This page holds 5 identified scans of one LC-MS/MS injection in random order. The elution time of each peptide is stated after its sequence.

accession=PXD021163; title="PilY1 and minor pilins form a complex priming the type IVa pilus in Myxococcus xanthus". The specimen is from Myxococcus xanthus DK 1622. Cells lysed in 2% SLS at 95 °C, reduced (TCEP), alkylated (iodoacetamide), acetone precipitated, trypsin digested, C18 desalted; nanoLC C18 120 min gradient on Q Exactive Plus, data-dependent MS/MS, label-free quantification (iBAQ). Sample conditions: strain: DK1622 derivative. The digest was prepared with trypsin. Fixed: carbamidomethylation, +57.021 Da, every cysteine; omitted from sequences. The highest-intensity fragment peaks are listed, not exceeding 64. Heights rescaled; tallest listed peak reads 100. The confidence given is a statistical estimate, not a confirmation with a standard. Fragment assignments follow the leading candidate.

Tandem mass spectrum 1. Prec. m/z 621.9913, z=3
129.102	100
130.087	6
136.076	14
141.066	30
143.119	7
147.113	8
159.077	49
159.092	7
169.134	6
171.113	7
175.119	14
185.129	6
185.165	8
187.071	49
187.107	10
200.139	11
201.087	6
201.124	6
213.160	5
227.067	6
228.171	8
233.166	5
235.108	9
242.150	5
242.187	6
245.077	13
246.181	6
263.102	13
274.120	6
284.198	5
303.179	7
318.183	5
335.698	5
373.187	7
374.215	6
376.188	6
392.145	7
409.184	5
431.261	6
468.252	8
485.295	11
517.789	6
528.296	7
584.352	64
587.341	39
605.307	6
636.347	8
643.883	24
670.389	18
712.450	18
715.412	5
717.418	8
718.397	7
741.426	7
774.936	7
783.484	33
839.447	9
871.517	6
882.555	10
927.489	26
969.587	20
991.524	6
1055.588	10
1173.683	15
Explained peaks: 143.119 int LG-CO | 159.077 a2 | 171.113 int LG | 175.119 y1 | 185.129 int LA | 187.071 b2 | 187.107 int SV | 200.139 int AK | 227.067 int ED-H2O | 235.108 int FS | 245.077 int ED | 263.102 int DF | 303.179 y3 | 318.183 int FLG | 374.215 y4 | 376.188 int DFL | 392.145 int EDF | 485.295 y10 2+ | 584.352 y6 | 587.341 y12 2+ | 643.883 y13 2+ | 712.450 y7 | 717.418 y14 2+ | 774.936 y15 2+ | 783.484 y8 | 839.447 y16 2+ | 882.555 y9 | 969.587 y10 | 1173.683 y12
Peptide candidates:
- GEEDFLGFSVAKPLAAGR (0.99)
Retention time: 76.2 min

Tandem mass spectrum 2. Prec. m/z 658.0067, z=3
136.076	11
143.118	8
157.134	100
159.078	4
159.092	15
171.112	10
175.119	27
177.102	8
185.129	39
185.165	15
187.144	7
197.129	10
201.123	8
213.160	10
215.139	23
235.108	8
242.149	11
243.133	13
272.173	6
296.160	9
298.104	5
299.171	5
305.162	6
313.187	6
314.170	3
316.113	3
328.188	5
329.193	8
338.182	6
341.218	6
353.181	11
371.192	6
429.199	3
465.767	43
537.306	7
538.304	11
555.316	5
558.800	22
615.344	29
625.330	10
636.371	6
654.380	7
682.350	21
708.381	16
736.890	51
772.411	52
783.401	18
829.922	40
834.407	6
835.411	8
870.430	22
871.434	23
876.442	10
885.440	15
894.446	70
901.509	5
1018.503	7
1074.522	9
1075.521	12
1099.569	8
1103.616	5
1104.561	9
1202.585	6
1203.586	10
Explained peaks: 157.134 a2 | 159.092 immonium W | 175.119 y1 | 185.129 b2 | 296.160 b3-H2O | 298.104 int EDA-H2O | 299.171 int IAN | 314.170 b3 | 316.113 int EDA | 329.193 y3 | 429.199 b4 | 465.767 y8 2+ | 558.800 y10 2+ | 615.344 y11 2+ | 708.381 y12 2+ | 736.890 y13 2+ | 772.411 y14 2+ | 829.922 y15 2+ | 885.440 y16-H2O 2+ | 894.446 y16 2+ | 1099.569 y10-NH3
Peptide candidates:
- AIEDAGWLADIANRFPGR (0.99)
Further peaks fit a co-eluting peptide: ELAGLAVIGAGFSTGSTVYR, charge 3, m/z 657.02; its peaks: 243.133 b2 | 338.182 y2 | 371.192 b4 | 555.316 b6 | 625.330 y5 | 654.380 b7 | 682.350 y6 | 783.401 y7 | 870.430 y8 | 1074.522 y10 | 1202.585 y12
Retention time: 91.9 min

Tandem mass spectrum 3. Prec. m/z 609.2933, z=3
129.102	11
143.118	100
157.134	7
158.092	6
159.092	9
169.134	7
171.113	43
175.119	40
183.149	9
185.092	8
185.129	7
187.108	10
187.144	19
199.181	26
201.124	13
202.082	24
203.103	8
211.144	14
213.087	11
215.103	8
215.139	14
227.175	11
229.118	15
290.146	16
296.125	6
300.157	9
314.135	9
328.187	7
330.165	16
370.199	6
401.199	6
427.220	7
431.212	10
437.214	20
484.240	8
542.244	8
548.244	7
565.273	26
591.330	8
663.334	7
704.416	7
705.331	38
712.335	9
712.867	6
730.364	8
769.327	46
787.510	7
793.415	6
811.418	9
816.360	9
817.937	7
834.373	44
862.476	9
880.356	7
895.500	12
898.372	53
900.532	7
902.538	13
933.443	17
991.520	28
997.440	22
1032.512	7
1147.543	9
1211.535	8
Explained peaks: 143.118 a2 | 158.092 y1-NH3 | 171.113 b2 | 175.119 y1 | 185.092 int TT-H2O | 187.108 int DV-CO | 187.144 int TL-CO | 201.124 int LD-CO | 203.103 int TT | 215.103 int DV | 215.139 int TL | 229.118 int LD | 290.146 y2 | 300.157 b3 | 328.187 int LDV | 330.165 int TLD | 401.199 b4 | 431.212 int TTLD | 437.214 y3 | 484.240 b5-H2O | 548.244 y4-NH3 | 565.273 y4 | 705.331 y6-CH4SO | 730.364 b7 | 769.327 y6 | 811.418 b8-H2O | 834.373 y7-CH4SO | 880.356 y7-H2O | 898.372 y7 | 933.443 y8-CH4SO | 997.440 y8 | 1032.512 y9-CH4SO | 1147.543 y10-CH4SO | 1211.535 y10
Peptide candidates:
- GLETTLDVVEGM(+15.99)QFDR (0.99)
Retention time: 72.1 min

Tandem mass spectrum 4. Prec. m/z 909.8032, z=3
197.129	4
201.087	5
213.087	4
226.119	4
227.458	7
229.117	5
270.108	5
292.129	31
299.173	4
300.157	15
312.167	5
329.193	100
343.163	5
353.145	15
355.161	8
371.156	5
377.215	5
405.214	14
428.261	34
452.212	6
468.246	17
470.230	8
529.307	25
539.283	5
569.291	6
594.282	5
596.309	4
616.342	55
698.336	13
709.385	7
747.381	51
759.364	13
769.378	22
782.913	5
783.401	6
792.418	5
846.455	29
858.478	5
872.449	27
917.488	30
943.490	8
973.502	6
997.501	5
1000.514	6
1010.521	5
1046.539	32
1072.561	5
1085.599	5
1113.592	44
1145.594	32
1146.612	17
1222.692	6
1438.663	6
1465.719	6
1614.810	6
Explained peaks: 197.129 int VP | 201.087 int EA | 213.087 int PD | 226.119 int PQ | 229.117 int VE | 270.108 int PDG | 292.129 b3 | 300.157 y6-NH3 2+ | 312.167 y3-NH3 | 329.193 y3 | 355.161 int PQE | 371.156 int PDGT | 377.215 a4 | 405.214 b4 | 428.261 y4 | 468.246 int LPQE | 529.307 y5 | 539.283 int PQEIA | 569.291 int PDGTVV | 616.342 y6 | 747.381 y7 | 759.364 b7 | 846.455 y8 | 872.449 b8 | 917.488 y9 | 943.490 b9 | 1000.514 b10 | 1046.539 y10 | 1085.599 a11 | 1113.592 b11 | 1145.594 y11 | 1465.719 b15-H2O | 1614.810 y16
Peptide candidates:
- AGYLPQEIAGLPDGTVVEAVMSTVPGR (0.99)
Retention time: 117.8 min

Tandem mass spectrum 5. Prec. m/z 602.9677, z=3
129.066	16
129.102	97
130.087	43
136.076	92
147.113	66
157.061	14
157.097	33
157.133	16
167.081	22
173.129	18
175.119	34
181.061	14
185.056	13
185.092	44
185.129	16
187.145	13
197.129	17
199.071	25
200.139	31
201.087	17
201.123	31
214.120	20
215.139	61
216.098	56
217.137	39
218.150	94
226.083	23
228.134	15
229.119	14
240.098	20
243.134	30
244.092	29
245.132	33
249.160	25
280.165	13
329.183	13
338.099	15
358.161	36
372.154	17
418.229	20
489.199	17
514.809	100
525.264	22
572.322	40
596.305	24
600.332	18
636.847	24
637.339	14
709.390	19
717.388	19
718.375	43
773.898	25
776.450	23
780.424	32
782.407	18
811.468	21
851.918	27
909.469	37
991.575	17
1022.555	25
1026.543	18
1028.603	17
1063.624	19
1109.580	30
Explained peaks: 129.102 y1-H2O | 130.087 y1-NH3 | 136.076 immonium Y | 147.113 y1 | 200.139 y2-H2O | 201.123 y2-NH3 | 216.098 a2 | 218.150 y2 | 226.083 b2-H2O | 244.092 b2 | 329.183 y3-H2O | 358.161 int EDL | 372.154 b3 | 418.229 y4 | 514.809 y9 2+ | 572.322 y10 2+ | 636.847 y11 2+ | 718.375 y12 2+ | 773.898 y13-NH3 2+ | 782.407 y13 2+ | 1028.603 y9
Peptide candidates:
- NEQYEDLRDIIAEAK (0.99)
Retention time: 73.7 min